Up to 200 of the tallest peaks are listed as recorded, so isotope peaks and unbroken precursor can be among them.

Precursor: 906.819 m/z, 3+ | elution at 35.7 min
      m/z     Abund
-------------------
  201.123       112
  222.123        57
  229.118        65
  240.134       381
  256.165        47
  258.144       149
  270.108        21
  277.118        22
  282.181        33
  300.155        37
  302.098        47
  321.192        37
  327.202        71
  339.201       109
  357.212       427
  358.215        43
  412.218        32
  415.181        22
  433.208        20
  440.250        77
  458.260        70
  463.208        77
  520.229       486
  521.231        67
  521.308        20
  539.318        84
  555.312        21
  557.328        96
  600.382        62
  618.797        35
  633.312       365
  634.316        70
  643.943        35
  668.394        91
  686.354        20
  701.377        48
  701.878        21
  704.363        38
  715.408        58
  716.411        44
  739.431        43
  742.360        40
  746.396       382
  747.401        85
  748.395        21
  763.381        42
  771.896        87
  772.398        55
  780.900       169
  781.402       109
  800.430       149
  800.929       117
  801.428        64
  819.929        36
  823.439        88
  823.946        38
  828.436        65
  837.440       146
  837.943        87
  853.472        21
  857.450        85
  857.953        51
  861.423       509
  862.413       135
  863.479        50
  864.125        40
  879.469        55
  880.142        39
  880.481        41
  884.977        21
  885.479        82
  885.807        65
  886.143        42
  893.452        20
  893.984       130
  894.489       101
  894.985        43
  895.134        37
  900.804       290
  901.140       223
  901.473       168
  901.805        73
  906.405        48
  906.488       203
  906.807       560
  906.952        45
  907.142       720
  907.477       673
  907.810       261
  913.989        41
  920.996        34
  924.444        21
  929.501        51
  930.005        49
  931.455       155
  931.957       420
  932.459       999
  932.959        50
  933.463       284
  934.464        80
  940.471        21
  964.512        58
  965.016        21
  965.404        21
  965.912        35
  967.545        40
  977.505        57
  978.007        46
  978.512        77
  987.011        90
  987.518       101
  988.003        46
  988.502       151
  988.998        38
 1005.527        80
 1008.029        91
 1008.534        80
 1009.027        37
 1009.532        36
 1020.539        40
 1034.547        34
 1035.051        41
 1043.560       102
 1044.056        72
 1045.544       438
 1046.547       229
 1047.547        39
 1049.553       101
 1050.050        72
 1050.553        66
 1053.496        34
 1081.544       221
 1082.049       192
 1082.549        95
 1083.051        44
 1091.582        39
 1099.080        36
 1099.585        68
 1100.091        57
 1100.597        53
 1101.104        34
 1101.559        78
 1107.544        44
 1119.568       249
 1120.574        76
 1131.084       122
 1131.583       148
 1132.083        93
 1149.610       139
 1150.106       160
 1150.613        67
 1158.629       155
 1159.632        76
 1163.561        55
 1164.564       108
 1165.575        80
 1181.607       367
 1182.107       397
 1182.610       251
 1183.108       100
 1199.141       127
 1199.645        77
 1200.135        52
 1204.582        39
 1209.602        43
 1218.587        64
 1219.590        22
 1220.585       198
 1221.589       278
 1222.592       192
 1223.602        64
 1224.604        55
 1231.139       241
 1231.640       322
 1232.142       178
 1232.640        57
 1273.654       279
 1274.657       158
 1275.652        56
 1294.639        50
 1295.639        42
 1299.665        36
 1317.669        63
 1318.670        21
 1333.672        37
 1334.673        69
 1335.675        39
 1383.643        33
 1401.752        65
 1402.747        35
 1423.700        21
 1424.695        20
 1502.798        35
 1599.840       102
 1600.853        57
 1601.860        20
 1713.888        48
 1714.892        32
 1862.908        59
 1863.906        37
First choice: EKVTVM[Oxidation]STINPTKDLLADLIGC[Carbamidomethyl]QR (0.90)
Elemental formula: C115H200N32O39S2; Species: Homo sapiens; Measured neutral mass: 2717.435 Da; Order not fixed by the main ion series: E1-K2, C22-R24
Fragment annotation:
- int(VT), 201.123
- int(DL), 229.118
- b2-H2O, 240.134
- b2, 258.144
- int(LAD), 300.155
- int(PTK), 327.202
- b3-H2O, 339.201
- b3, 357.212
- b3 isotope, 358.215
- b4-H2O, 440.250
- b4, 458.260
- y3, 463.208
- y4, 520.229
- y4 isotope, 521.231
- b5-H2O, 539.318
- int(PTKDL), 555.312
- b5, 557.328
- y5, 633.312
- y5 isotope, 634.316
- int(PTKDLL), 668.394
- b6-H2O, 686.354
- y12++, 701.377
- y12++ isotope, 701.878
- b6, 704.363
- y6, 746.396
- y6 isotope, 747.401
- b14-H2O++, 771.896
- b14-H2O++ isotope, 772.398
- b14++, 780.900
- b14++ isotope, 781.402
- y14++, 800.430
- y14++ isotope, 800.929
- y14++ 2nd isotope, 801.428
- b15-H2O++, 828.436
- b15++, 837.440
- b15++ isotope, 837.943
- y15++, 857.450
- y15++ isotope, 857.953
- y7, 861.423
- b16-H2O++, 884.977
- prec-CH4SO+++, 885.479
- prec-CH4SO+++ isotope, 885.807
- prec-CH4SO+++ 2nd isotope, 886.143
- b16++, 893.984
- b16++ isotope, 894.489
- b16++ 2nd isotope, 894.985
- prec-H2O+++, 900.804
- prec-H2O+++ isotope, 901.140
- prec-H2O+++ 2nd isotope, 901.473
- prec-H2O+++ 3rd isotope, 901.805
- prec+++, 906.807
- prec+++ isotope, 907.142
- prec+++ 2nd isotope, 907.477
- prec+++ 3rd isotope, 907.810
- y16++, 913.989
- b17-NH3++, 920.996
- b17++, 929.501
- b17++ isotope, 930.005
- y8, 932.459
- y8 isotope, 933.463
- y8 2nd isotope, 934.464
- y17++, 964.512
- y17++ isotope, 965.016
- b18++, 987.011
- b18++ isotope, 987.518
- b9-NH3, 988.502
- b9, 1005.527
- y18++, 1008.029
- y18++ isotope, 1008.534
- b19-H2O++, 1034.547
- b19-H2O++ isotope, 1035.051
- b19++, 1043.560
- b19++ isotope, 1044.056
- y9, 1045.544
- y9 isotope, 1046.547
- y9 2nd isotope, 1047.547
- y19-CH4SO++, 1049.553
- y19-CH4SO++ isotope, 1050.050
- y19-CH4SO++ 2nd isotope, 1050.553
- y19++, 1081.544
- y19++ isotope, 1082.049
- y19++ 2nd isotope, 1082.549
- y19++ 3rd isotope, 1083.051
- b20-NH3++, 1091.582
- y20-CH4SO++, 1099.080
- y20-CH4SO++ isotope, 1099.585
- y20-CH4SO++ 2nd isotope, 1100.091
- y20-CH4SO++ 3rd isotope, 1100.597
- b10-H2O, 1101.559
- b10, 1119.568
- b10 isotope, 1120.574
- y20++, 1131.084
- y20++ isotope, 1131.583
- y20++ 2nd isotope, 1132.083
- y21-CH4SO++, 1149.610
- y21-CH4SO++ isotope, 1150.106
- y21-CH4SO++ 2nd isotope, 1150.613
- y10, 1158.629
- y10 isotope, 1159.632
- y21++, 1181.607
- y21++ isotope, 1182.107
- y21++ 2nd isotope, 1182.610
- y21++ 3rd isotope, 1183.108
- y22-CH4SO++, 1199.141
- y22-CH4SO++ isotope, 1199.645
- y22++, 1231.139
- y22++ isotope, 1231.640
- y22++ 2nd isotope, 1232.142
- y22++ 3rd isotope, 1232.640
- y11, 1273.654
- y11 isotope, 1274.657
- y11 2nd isotope, 1275.652
- b12-H2O, 1299.665
- b12, 1317.669
- b12 isotope, 1318.670
- y12, 1401.752
- y12 isotope, 1402.747
- y13, 1502.798
- y14, 1599.840
- y14 isotope, 1600.853
- y14 2nd isotope, 1601.860
- y15, 1713.888
- y15 isotope, 1714.892

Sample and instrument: Sample source (organism): Homo sapiens. The study maps the protein interaction partners of MAGED2 in HEK293T cells using three different strategies. One strategy compares immunoprecipitations of wild-type MAGED2 and the R446C variant against control immunoprecipitations in triplicate. Recorded for this sample: strain: HEK293T; material: cells. The proteins had been digested by trypsin. The fragments were produced by HCD.